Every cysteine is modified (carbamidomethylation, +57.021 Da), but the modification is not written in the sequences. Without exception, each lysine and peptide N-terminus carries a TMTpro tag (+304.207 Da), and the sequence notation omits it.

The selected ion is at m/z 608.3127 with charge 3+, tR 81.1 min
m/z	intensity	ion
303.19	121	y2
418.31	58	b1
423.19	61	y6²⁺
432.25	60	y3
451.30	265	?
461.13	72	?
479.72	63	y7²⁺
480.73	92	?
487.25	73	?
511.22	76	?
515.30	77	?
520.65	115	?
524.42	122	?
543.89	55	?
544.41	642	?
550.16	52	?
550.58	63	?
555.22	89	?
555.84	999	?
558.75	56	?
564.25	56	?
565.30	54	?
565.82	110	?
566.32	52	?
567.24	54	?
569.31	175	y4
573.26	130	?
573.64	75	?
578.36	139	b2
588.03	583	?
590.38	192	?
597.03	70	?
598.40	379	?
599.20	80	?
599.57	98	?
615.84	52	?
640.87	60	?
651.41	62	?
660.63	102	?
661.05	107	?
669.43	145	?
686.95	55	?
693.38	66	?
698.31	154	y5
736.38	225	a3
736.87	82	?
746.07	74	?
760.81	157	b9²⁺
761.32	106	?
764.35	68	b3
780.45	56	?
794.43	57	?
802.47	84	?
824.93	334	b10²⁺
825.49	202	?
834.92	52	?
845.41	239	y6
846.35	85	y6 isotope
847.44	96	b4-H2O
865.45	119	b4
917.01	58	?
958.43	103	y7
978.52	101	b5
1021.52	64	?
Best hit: ICWTLFEHEQR
Conf.: 0.99
Elemental formula: C76[13C]7H124N20[15N]2O22S | Monoisotopic mass: 1821.9157 Da | Intensity explained: 27% | Bonds covered: 10 of 10 | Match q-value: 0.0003 | Observed mass: 1821.916 Da | Stretches of unproven order: none

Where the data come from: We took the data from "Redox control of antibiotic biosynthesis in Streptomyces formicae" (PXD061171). The sample comes from Streptomyces formicae. Experimental condition: material: whole-cell biomass; medium: SFM agar; time: 5 days growth. Proteolysis: trypsin. Setup: Orbitrap Eclipse, CID. Fragment tolerance: 0.5 m/z.